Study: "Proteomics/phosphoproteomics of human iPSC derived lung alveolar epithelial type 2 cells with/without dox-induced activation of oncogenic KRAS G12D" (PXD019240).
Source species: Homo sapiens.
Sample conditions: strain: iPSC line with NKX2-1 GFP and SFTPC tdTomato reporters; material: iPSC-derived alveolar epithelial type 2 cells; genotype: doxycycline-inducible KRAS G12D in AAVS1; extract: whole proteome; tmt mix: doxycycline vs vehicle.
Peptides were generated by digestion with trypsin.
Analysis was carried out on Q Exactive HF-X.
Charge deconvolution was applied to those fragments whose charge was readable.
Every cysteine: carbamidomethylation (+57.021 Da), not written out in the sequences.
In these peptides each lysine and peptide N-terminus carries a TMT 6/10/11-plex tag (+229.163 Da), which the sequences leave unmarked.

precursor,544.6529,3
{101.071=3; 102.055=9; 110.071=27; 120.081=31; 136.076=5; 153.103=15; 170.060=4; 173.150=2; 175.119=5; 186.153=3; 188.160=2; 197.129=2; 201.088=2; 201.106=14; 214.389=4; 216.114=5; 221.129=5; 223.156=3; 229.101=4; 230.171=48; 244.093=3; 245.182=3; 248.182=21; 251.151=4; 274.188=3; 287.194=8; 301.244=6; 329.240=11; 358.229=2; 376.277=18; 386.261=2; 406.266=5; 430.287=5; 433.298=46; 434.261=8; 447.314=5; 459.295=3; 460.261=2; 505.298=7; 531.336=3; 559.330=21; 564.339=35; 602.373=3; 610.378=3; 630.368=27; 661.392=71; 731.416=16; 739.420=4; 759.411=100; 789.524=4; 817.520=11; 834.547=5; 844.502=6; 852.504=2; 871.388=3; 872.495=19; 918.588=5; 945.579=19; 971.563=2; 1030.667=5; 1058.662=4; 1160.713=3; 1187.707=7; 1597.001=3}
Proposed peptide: VTEAEIVPMGK, probability 99%
Calculated mass: 1630.9370 Da; Protein: Filamin-B (FLNB, O75369); Protein positions: 2140-2150
Fragment assignments:
  102.055 imm. E
  197.129 int VP
  201.088 int EA
  201.106 int PM-CO
  229.101 int PM
  230.171 intact tag
  301.244 a1
  329.240 b1
  376.277 y1
  430.287 b2
  433.298 y2
  531.336 a3
  559.330 b3
  564.339 y3
  602.373 a4
  630.368 b4
  661.392 y4
  731.416 a5
  759.411 b5
  844.502 a6
  872.495 b6
  971.563 b7